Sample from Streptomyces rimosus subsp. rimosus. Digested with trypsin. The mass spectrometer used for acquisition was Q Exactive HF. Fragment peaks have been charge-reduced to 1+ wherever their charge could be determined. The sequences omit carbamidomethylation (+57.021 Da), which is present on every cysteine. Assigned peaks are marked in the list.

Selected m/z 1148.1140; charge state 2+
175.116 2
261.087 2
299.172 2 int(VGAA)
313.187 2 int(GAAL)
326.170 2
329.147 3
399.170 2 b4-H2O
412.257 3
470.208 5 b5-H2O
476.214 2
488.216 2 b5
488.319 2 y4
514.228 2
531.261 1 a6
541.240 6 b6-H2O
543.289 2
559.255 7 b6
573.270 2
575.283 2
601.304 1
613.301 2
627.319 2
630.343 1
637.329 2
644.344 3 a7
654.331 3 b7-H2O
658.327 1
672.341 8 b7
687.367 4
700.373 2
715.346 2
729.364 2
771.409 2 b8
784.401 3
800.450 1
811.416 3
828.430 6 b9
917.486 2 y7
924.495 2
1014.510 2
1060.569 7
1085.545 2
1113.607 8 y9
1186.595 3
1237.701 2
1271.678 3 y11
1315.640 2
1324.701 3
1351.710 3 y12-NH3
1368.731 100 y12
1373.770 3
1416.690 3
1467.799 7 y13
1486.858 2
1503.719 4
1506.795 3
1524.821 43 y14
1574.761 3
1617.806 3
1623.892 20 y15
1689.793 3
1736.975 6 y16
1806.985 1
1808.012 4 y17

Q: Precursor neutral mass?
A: That works out to 2294.213 Da: (m/z − 1.00728) × 2.

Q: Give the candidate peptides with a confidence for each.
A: EMVGAALVGVPGTPVWNELVTR
Reliability: 0.99